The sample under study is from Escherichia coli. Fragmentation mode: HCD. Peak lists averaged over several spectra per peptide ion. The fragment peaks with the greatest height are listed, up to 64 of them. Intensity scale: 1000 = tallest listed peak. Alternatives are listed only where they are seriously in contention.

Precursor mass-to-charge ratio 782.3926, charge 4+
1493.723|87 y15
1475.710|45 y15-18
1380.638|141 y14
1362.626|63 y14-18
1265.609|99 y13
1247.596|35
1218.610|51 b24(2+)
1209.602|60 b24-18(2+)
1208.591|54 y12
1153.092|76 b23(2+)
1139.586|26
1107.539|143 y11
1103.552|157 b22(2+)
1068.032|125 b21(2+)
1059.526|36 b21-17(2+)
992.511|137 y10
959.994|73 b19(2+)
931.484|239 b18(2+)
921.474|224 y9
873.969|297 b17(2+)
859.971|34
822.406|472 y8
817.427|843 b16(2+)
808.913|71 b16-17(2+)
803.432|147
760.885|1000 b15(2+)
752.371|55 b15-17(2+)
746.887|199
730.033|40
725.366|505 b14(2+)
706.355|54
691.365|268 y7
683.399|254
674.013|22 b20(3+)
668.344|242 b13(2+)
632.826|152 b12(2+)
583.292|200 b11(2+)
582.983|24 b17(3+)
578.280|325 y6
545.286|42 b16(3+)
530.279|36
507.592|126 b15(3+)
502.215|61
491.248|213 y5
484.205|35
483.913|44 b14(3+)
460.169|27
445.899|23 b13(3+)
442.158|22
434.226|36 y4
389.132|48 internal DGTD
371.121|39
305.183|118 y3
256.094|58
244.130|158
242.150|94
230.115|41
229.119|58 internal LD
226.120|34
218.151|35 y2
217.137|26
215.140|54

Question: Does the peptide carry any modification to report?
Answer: No.

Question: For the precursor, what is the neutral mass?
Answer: A neutral mass of 3125.541 Da follows from (m/z − 1.00728) × 4.

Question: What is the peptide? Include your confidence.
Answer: NPRPTRAEAGDVANAILDGTDAVMLSGESAK
Match confidence: confident, 99%
Close rivals: none in contention

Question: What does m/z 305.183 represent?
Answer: The peak at m/z 305.183 is the ion y3, which here means the last 3 residues (SAK), charge 1+.

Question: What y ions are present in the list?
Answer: y2, y3, y4, y5, y6, y7, y8, y9, y10, y11, y12, y13, y14 and y15.